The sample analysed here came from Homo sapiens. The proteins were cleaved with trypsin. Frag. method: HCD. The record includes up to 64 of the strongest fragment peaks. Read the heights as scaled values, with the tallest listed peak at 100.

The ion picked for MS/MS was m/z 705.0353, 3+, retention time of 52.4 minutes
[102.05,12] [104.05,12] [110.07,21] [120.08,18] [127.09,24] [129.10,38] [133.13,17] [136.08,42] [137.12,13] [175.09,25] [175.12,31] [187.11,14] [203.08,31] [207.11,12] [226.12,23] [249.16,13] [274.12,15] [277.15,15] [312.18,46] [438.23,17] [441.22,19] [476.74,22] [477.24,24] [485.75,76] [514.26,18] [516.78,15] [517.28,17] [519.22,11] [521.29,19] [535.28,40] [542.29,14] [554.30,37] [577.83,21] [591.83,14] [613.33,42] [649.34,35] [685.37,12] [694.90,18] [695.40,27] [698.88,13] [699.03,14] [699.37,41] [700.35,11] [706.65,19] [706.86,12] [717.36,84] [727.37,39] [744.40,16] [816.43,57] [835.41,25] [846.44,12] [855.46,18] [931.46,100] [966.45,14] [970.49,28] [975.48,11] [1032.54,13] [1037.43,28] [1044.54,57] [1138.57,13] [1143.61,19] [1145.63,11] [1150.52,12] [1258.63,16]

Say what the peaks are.
175.12 = y(1) +R, 312.18 = y(2) +H, 441.22 = y(3) +E, 554.30 = y(4) +I, 717.36 = y(5) +Y, 816.43 = y(6) +V, 931.46 = y(7) +D, 1044.54 = y(8) +L, 1143.61 = y(9) +V, 1258.63 = y(10) +D, 514.26 = b(4), 613.33 = b(5) +V, 727.37 = b(6) +N, 855.46 = b(7) +K, 970.49 = b(8) +D, 485.75 = b(8)²⁺, 535.28 = b(9)²⁺ +V, 591.83 = b(10)²⁺ +L, 649.34 = b(11)²⁺ +D, 698.88 = b(12)²⁺ +V, 476.74 = b(8)-H2O²⁺, 477.24 = b(8)-NH3²⁺, 102.05 = a(1), 699.03 = p-H2O³⁺, 699.37 = p-NH3³⁺, 249.16 = internal-YI-CO, 277.15 = internal-YI, 110.07 = H immonium, 136.08 = Y immonium

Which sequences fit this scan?
EREVVNKDVLDVYIEHR 99%

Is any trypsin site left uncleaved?
Total missed: 2 (after R2 and K7).

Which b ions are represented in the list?
b4, b5, b6, b7, b8, b9, b10, b11 and b12.